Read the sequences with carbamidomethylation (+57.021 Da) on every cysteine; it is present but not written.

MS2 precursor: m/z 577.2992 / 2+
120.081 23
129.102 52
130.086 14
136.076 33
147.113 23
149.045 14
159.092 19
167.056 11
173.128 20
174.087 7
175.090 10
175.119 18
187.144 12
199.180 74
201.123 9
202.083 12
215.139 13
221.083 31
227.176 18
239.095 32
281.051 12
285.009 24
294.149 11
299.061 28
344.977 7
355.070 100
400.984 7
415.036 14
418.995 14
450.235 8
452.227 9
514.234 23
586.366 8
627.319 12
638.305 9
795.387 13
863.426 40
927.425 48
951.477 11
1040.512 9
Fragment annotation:
- y(1), 147.113
- y(2), 294.149
- y(4), 514.234
- y(5), 627.319
- y(8), 927.425
- y(9), 1040.512
- b(2), 227.176
- y(1)-H2O, 129.102
- y(1)-NH3, 130.086
- y(4)-CH4SO, 450.235
- y(8)-CH4SO, 863.426
- a(2), 199.180
- imm. Y, 136.076
Proposed peptide: LLGNEIGYM(+15.99)K - near certain
Mods: oxidation on M9 | Error: -0.9 ppm | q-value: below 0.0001 | Protein: Apolipoprotein Ba (apoba, A0A8C4DSJ0) | Residues: 765-774 | Precursor neutral mass: 1152.584 Da

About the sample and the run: This sample is of Dicentrarchus labrax origin. The sample: material: blood serum. Digested with trypsin. Spectra from Orbitrap Exploris 480.